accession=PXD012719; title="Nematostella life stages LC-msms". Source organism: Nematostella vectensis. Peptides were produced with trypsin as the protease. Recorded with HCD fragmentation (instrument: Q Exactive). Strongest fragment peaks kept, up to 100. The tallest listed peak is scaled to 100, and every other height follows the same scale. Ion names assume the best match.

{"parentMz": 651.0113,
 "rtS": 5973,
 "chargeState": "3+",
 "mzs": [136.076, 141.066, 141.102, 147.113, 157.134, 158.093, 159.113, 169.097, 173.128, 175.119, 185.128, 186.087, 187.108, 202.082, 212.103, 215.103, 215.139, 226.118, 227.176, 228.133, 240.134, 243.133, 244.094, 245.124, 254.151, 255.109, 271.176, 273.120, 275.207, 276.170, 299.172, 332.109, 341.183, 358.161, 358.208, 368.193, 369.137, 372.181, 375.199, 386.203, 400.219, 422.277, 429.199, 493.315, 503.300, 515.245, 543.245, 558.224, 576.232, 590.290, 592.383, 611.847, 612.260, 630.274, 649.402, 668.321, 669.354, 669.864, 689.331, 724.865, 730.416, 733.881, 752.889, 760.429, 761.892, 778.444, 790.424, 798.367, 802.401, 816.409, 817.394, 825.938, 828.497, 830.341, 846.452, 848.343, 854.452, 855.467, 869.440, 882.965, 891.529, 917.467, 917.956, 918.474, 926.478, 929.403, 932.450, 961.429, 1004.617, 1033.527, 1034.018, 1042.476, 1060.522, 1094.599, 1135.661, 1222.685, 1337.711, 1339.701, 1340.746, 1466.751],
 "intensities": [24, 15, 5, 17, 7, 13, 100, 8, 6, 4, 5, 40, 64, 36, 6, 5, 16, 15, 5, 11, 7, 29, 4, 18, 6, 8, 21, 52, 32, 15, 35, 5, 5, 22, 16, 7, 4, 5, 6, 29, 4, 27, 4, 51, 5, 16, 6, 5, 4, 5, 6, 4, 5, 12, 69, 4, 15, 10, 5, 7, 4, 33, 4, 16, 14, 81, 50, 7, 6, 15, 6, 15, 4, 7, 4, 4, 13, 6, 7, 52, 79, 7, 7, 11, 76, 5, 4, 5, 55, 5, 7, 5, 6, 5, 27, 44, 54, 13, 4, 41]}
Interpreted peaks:
y1: 147.113
y2: 275.207
y3: 422.277
y4: 493.315
y5: 592.383
y6: 649.402
y7: 778.444
y8: 891.529
y9: 1004.617
y10: 1135.661
y11: 1222.685
y11 2+: 611.847
y12: 1337.711
y12 2+: 669.354
y13: 1466.751
y13 2+: 733.881
y14 2+: 790.424
y15 2+: 825.938
y16 2+: 854.452
y17 2+: 882.965
y18 2+: 926.478
b2: 187.108
y7-H2O: 760.429
y18-H2O 2+: 917.467
y18-NH3 2+: 917.956
b2-H2O: 169.097
b3-H2O: 226.118
b9-H2O: 798.367
b10-H2O: 929.403
b11-H2O: 1042.476
a2: 159.113
int. AL-CO: 157.134
int. AL: 185.128
int. GGA: 186.087
int. SGG: 202.082
int. LE-CO: 215.139
int. LI: 227.176
int. GVA: 228.133
int. LE: 243.133
int. SGGA: 273.120
int. FK: 276.170
int. GGAL: 299.172
int. EDS: 332.109
int. LED: 358.161
int. GVAF: 375.199
int. ALED: 429.199
Best match: VSGGALEDSMLIEGVAFKK
P(correct): 0.99
Modifications: none | Elemental formula: C86H143N21O28S | Mass error: -0.6 ppm | Matched intensity: 76% | Cleavages seen: 18 of 18 | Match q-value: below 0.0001 | From protein: T-complex protein 1 subunit eta (NEMVEDRAFT_v1g238513, A7RIF0) | Neutral mass: 1950.012 Da